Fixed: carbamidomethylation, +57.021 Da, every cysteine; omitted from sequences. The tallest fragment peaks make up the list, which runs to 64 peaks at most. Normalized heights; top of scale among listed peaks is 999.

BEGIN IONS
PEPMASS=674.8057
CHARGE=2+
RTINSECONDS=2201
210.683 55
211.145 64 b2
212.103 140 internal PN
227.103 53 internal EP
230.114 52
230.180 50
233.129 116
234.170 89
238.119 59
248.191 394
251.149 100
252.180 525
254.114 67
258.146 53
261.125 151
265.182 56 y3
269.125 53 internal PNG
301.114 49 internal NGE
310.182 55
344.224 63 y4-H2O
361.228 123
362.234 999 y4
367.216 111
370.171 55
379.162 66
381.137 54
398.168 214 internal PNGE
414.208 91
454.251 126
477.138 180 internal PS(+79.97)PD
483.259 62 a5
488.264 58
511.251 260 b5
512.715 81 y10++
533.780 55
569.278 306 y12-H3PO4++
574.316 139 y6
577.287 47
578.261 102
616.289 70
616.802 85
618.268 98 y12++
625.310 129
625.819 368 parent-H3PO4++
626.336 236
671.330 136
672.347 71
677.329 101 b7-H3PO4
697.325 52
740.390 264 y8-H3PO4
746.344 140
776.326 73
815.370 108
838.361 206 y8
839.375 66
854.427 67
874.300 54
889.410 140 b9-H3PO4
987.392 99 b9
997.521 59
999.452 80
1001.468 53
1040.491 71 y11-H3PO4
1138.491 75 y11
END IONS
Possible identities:
1) LPNGEPS(+79.97)PDPGGK(+4.03) (confident)
PTMs: phosphorylation on S7 and a SILAC label on K13
Calculated monoisotopic mass: 1347.6010 Da
Share of listed intensity explained: 50%
Bonds covered: 7 of 12
Protein: TSC22 domain family protein 4 (TSC22D4, Q9Y3Q8)
Location: 43-55
Protein's organism: Homo sapiens

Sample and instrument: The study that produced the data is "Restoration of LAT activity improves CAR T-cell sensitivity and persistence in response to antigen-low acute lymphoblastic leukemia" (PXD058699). The sample was sourced from Homo sapiens. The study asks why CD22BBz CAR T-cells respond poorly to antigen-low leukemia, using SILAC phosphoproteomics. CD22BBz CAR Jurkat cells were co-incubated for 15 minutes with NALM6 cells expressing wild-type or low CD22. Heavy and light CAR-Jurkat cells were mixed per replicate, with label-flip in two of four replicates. The sample: strain: Jurkat (CD22BBz CAR clone) co-incubated with NALM6; material: cells; time: 15 min co-incubation; extract: phosphopeptides (TiO2 and Fe-NTA enrichment); fraction: high pH fraction 5. Proteolysis was carried out with trypsin. The mass spectrometer used was Q Exactive HF-X, with HCD as the fragmentation method.